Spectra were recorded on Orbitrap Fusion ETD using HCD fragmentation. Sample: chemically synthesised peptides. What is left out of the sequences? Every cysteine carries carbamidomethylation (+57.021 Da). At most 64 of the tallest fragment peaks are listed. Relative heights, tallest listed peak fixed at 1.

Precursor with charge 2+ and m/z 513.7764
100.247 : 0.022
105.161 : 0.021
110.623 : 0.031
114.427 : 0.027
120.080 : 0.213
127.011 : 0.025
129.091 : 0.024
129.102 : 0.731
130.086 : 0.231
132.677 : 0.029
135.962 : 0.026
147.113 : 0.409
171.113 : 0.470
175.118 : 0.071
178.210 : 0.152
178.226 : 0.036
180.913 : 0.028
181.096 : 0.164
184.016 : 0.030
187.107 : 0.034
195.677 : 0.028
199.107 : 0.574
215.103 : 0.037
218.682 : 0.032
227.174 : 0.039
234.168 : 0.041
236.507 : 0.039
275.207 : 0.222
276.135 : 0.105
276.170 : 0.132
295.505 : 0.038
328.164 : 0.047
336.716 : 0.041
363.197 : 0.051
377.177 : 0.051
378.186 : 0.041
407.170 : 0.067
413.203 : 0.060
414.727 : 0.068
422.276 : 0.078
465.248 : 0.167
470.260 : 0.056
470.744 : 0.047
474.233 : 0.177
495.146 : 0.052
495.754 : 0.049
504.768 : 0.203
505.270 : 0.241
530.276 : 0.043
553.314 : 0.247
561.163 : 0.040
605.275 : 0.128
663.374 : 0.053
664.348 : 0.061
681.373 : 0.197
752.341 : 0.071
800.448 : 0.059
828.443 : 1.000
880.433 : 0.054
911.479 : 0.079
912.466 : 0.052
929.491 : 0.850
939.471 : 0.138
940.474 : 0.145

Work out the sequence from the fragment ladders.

Neutral precursor mass: 1025.538 Da, from m/z 513.7764 at charge 2+.

y-ion series, C-terminus onward, starting at 19.018 (water plus a proton):
y1 147.113: +128.095 = K
y2 275.207: +128.094 = K
y3 422.276: +147.069 = F
y4 553.314: +131.038 = M
y5 681.373: +128.059 = Q
y6 828.443: +147.070 = F
y7 929.491: +101.048 = T
Interval from the last y ion to the full peptide (MH+): 97.05 = P

b series, N-terminal residue first, counted from a proton (1.007):
b2 199.107: +198.100 = a gap that may be P + T (this step gives no order)
b4 474.233: +275.126 = a gap that may be F + Q, or K + M(+15.99) (this step gives no order)
b5 605.275: +131.042 = M
b6 752.341: +147.066 = F
b7 880.433: +128.092 = K
Delta mass, final b ion to full peptide (MH+ minus water): 128.10 = K

The match is PTFQMFKK (calculated mass 1025.537 Da).

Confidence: 99%
Matched peaks: 147.113 y1, 275.207 y2, 422.276 y3, 553.314 y4, 681.373 y5, 828.443 y6, 414.727 y6²⁺, 929.491 y7, 465.248 y7²⁺, 199.107 b2, 474.233 b4, 605.275 b5, 752.341 b6, 880.433 b7, 129.102 y1-H2O, 130.086 y1-NH3, 664.348 y5-NH3, 911.479 y7-H2O, 912.466 y7-NH3, 181.096 b2-H2O, 328.164 b3-H2O, 171.113 a2, 504.768 prec-H2O²⁺, 276.135 internal FQ, 276.170 internal FK, 377.177 internal TFQ, 407.170 internal FQM, 120.080 immonium F, 505.270 prec-H2O²⁺ isotope